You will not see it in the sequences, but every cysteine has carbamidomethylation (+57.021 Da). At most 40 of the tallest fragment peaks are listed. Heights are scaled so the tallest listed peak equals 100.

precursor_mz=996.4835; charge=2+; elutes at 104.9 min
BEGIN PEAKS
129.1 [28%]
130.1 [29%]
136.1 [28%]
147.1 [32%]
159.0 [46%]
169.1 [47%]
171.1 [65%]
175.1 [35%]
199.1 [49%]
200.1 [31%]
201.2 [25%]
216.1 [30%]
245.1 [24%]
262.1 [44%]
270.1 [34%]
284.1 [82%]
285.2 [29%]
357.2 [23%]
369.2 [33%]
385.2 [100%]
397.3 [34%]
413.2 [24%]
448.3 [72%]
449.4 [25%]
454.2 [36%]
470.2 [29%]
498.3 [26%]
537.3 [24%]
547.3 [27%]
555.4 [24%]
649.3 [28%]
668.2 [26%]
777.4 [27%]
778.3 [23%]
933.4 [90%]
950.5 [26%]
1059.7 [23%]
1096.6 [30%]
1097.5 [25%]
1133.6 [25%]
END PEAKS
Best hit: TPADLGLEVFGDTEVWDK (99%)
Elemental formula: C90H134N20O31 | Intensity explained: 55% | Protein match: Mycothiol-dependent maleylpyruvate isomerase metal-binding domain-containing protein (MSMEI_0665, I7F6C2) | Position in protein: 226-243 | Observed mass: 1990.952 Da | Stretches of unproven order: T1-P2, E8-V9, F10-D12, T13-E14
Assigned peaks: y1-H2O at 129.1, y1-NH3 at 130.1, y1 at 147.1, Imm-W at 159.0, a2 at 171.1, b2 at 199.1, y2-NH3 at 245.1, y2 at 262.1, b3 at 270.1, a4 at 357.2, b4 at 385.2, y3 at 448.3, y3 iso1 at 449.4, a5 at 470.2, b5 at 498.3, b6-H2O at 537.3, y4 at 547.3, b6 at 555.4, b7 at 668.2, y6 at 777.4, y9 at 1096.6, y9 iso1 at 1097.5

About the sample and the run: organism=Mycolicibacterium smegmatis. Sample details: material: whole cells; medium: Middlebrook 7H9; time: mid-exponential phase (OD600 0.8); genotype: nagA deletion mutant. The proteins had been digested by trypsin. Instrument | Orbitrap Fusion. Fragment m/z values are accurate only to about 0.5.